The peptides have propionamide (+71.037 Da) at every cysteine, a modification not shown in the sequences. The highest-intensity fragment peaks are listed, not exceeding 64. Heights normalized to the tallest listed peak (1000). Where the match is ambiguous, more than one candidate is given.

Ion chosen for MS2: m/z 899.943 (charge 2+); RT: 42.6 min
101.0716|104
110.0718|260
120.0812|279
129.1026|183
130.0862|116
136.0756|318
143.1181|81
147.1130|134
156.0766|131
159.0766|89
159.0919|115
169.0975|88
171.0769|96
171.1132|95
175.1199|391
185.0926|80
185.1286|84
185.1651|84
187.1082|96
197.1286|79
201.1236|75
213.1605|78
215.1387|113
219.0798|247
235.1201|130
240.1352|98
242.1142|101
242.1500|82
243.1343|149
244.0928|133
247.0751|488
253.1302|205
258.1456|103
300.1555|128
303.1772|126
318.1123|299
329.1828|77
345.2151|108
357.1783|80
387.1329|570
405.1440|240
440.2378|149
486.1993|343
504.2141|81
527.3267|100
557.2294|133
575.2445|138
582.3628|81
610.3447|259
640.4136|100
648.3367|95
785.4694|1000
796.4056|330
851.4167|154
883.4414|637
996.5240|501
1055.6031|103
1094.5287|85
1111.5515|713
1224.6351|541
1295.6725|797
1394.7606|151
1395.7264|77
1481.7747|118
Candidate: DMASVALDLSGEGLHQR
Confidence: 99%
Not ruled out: none
PTMs: none
Formula: C74H123N23O27S
Calculated monoisotopic mass: 1797.8679 Da
Bonds covered: 13 of 16
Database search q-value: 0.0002
Peaks accounted for: y(1) (175.1199), y(2) (303.1772), y(3) (440.2378), y(5) (610.3447), y(7) (796.4056), y(8) (883.4414), y(9) (996.5240), y(10) (1111.5515), y(11) (1224.6351), y(12) (1295.6725), y(12) 2+ (648.3367), y(14) (1481.7747), b(2) (247.0751), b(3) (318.1123), b(4) (405.1440), b(5) (504.2141), b(6) (575.2445), y(10)-NH3 (1094.5287), b(4)-H2O (387.1329), b(5)-H2O (486.1993), a(2) (219.0798), int(VA-CO) (143.1181), int(AS) (159.0766), int(SV-H2O) (169.0975), int(VA) (171.1132), int(AL) (185.1286), int(SV) (187.1082), int(LS) (201.1236), int(ASV-H2O) (240.1352), int(GEG) (244.0928), int(ASV) (258.1456), int(ALD) (300.1555), int(ASVA) (329.1828), int(GEGL) (357.1783), Q immonium (101.0716), H immonium (110.0718)

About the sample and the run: Digestion enzyme: trypsin. The instrument used was Q Exactive.